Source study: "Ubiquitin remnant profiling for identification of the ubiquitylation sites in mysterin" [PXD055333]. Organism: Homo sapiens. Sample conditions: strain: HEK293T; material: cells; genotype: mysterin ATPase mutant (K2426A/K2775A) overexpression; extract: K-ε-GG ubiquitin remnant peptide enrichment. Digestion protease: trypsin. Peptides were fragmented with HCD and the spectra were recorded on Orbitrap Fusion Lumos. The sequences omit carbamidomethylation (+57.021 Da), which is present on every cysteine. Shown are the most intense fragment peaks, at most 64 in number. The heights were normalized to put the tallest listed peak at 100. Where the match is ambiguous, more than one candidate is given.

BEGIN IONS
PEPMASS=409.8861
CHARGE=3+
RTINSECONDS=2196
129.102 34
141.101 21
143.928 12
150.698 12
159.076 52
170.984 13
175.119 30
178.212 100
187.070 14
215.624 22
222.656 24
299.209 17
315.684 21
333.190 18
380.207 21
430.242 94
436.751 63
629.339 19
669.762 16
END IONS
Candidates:
  DAGLK[GG]QAPASR [99%]
Mods: a diglycine remnant of ubiquitin on K5; Chemical formula: C50H86N18O18; Monoisotopic mass: 1226.6367 Da; Precursor error: -0.2 ppm; Matched intensity: 41%; Bond coverage: 5 of 10; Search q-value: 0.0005; Source protein: Septin-9 (SEPTIN9, Q9UHD8); Species: Homo sapiens; Residues whose order the peaks leave open: D1-A2, G3-K5, Q6-A7, A9-S10
Ion assignments: 175.119 (y1), 333.190 (y3), 430.242 (y4), 215.624 (y4^2+), 629.339 (y6), 187.070 (b2), 159.076 (a2)